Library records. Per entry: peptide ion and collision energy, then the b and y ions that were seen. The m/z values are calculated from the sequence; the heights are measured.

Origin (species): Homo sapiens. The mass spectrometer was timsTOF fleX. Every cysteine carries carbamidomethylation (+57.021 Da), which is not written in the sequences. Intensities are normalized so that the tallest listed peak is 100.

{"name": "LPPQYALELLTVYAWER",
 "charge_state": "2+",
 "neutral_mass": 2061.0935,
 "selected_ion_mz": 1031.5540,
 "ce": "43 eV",
 "msms": [[912.483, 20, "b8"], [924.457, 39, "y7"], [1025.567, 100, "b9"], [1037.542, 32, "y8"], [1138.651, 63, "b10"], [1150.625, 39, "y9"]]}

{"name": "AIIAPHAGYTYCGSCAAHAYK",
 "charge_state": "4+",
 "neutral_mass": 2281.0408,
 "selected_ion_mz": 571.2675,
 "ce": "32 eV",
 "msms": [[894.483, 80, "b9"], [907.409, 71, "y8"], [957.406, 100, "y17^2+"], [964.431, 77, "y9"], [1124.461, 17, "y10"]]}

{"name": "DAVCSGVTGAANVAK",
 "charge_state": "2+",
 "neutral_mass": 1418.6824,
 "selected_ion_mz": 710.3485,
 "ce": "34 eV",
 "msms": [[790.340, 4, "b8"], [847.361, 30, "b9"], [887.495, 8, "y10"], [918.399, 15, "b10"], [974.527, 15, "y11"], [989.436, 23, "b11"], [1103.479, 8, "b12"], [1134.557, 100, "y12"], [1202.547, 15, "b13"], [1233.626, 10, "y13"]]}

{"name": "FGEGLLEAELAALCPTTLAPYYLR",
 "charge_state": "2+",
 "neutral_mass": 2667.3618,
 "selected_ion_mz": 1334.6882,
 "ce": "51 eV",
 "msms": [[782.420, 16, "y6"], [895.504, 59, "y7"], [946.452, 91, "b9"], [996.551, 76, "y8"], [1059.536, 100, "b10"], [1097.599, 19, "y9"], [1130.573, 42, "b11"], [1194.652, 56, "y10"], [1201.610, 8, "b12"], [1314.694, 26, "b13"]]}

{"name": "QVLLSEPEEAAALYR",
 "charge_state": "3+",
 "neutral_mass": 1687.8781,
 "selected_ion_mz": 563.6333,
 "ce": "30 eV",
 "msms": [[780.917, 100, "y14^2+"], [896.472, 97, "b8"], [922.463, 45, "y8"], [1019.516, 59, "y9"], [1025.515, 17, "b9"]]}

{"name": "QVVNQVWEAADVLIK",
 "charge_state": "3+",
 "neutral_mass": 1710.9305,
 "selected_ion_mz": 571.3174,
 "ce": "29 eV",
 "msms": [[858.493, 20, "y8"], [983.495, 17, "b8"], [1044.572, 100, "y9"], [1125.569, 56, "b10"]]}

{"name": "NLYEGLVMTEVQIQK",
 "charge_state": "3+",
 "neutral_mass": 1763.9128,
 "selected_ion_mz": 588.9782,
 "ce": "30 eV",
 "msms": [[789.414, 17, "b7"], [845.473, 100, "y7"], [920.455, 40, "b8"], [976.513, 84, "y8"], [1021.502, 51, "b9"], [1075.582, 21, "y9"]]}

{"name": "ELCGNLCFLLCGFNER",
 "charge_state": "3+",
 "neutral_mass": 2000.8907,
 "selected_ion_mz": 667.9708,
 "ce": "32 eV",
 "msms": [[847.344, 66, "b7"], [895.409, 78, "y7"], [994.412, 72, "b8"], [1008.493, 100, "y8"], [1107.496, 92, "b9"]]}